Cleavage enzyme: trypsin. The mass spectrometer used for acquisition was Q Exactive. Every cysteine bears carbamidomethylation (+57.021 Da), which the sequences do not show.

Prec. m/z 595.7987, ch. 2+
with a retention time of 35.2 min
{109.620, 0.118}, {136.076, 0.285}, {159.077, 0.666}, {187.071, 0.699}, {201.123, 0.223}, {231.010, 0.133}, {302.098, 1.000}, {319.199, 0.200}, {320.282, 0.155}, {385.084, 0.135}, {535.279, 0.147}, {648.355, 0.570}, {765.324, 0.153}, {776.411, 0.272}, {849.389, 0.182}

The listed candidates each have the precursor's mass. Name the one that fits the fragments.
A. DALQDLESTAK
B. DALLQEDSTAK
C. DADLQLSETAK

Option: C; peptide: DADLQLSETAK. Compare the matched b and y ions: 4 for A, 2 for B and 6 for C.

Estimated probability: 0.99
Fragment matches: 159.077 is a2, 187.071 is b2, 201.123 is y2-NH3, 302.098 is b3, 319.199 is y3, 535.279 is y5, 648.355 is y6, 776.411 is y7